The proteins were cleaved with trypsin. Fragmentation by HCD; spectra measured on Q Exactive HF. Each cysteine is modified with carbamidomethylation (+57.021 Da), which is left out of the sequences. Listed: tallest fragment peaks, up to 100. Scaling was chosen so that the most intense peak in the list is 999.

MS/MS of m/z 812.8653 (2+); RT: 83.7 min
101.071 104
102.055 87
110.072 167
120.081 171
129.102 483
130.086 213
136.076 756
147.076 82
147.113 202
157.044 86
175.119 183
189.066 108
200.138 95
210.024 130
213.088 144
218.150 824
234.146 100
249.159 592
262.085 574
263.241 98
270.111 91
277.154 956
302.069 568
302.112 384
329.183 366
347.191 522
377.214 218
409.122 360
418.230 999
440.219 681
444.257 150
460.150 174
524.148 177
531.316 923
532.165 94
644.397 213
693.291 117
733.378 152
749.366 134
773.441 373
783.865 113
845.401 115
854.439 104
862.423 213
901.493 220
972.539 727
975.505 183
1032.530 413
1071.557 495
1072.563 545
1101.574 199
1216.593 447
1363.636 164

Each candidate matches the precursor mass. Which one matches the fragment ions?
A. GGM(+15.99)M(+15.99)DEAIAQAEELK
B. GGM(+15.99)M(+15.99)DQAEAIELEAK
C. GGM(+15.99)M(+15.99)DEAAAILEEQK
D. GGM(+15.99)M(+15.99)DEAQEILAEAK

D.

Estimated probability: 99%
Peak labels: 101.071 imm(Q), 102.055 imm(E), 129.102 y1-H2O, 130.086 y1-NH3, 147.113 y1, 200.138 y2-H2O, 218.150 y2, 262.085 b3, 329.183 y3-H2O, 347.191 y3, 409.122 b4, 418.230 y4, 460.150 b5-CH4SO, 524.148 b5, 531.316 y5, 644.397 y6, 773.441 y7, 901.493 y8, 972.539 y9, 1101.574 y10, 1216.593 y11, 1363.636 y12